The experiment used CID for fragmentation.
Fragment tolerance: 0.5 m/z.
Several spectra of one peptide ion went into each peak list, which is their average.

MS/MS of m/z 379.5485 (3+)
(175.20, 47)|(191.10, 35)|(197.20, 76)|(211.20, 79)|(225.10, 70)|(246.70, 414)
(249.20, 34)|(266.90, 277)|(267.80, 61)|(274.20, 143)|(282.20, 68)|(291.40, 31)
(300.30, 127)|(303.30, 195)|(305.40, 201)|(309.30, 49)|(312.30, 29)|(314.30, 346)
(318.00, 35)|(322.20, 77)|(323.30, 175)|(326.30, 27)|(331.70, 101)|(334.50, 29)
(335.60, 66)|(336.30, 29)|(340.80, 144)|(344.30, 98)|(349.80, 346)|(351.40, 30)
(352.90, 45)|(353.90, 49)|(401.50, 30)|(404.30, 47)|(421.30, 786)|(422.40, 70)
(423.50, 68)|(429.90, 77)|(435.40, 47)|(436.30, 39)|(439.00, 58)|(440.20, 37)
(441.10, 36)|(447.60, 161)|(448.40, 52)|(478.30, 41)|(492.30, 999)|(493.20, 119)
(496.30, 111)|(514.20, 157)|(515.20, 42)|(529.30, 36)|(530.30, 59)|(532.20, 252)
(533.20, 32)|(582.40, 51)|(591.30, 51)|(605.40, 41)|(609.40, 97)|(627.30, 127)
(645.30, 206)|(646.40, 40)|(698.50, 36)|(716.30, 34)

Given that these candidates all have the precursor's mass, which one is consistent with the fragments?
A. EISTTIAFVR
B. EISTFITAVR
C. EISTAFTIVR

The answer is A, EISTTIAFVR. Matched b and y ions per candidate: 14 for A, 5 for B and 6 for C.

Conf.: 0.99
Peak labels: 175.20 -> y1, 225.10 -> b2-H2O, 246.70 -> y4++, 266.90 -> b5++, 274.20 -> y2, 303.30 -> y5++, 314.30 -> b6-H2O++, 323.30 -> b6++, 349.80 -> b7-H2O++, 421.30 -> y3, 422.40 -> y3 M+1, 447.60 -> y8++, 492.30 -> y4, 493.20 -> y4 M+1, 532.20 -> b5, 533.20 -> b5 M+1, 605.40 -> y5, 627.30 -> b6-H2O, 645.30 -> b6, 646.40 -> b6 M+1, 716.30 -> b7